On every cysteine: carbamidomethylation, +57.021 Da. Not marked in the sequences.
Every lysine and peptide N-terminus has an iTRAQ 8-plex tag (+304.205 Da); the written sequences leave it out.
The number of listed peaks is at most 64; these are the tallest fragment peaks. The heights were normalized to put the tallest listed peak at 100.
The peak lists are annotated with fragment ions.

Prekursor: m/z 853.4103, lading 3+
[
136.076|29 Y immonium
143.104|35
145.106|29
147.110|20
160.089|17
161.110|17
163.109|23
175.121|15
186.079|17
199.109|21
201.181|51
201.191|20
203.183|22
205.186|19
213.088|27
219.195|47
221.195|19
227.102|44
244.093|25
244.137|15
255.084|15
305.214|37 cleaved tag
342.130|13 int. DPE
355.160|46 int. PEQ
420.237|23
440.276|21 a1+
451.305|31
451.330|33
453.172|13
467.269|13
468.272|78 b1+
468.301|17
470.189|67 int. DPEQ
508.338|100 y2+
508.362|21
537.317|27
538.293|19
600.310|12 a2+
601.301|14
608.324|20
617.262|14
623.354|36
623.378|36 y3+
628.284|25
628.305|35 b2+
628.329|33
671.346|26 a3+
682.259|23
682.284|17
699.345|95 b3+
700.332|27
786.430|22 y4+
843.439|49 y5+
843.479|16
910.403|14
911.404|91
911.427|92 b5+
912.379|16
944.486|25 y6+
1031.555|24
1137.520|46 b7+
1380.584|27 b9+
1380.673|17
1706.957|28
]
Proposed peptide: YCAPDPEQDFSTGYDGK
P(correct): 99%
Lower-ranked matches: n/a
Modified residues: only the fixed ones
Monoisotopic mass: 2557.1892 Da
Error: +7.7 ppm

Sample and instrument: The origin of the sample is Arachis hypogaea. Sample conditions: run type: fraction series; material: shell; extract: high-pH reversed-phase peptide fraction; itraq channels: mixed treatment conditions. The enzyme used for digestion was trypsin. The instrument used was TripleTOF 5600.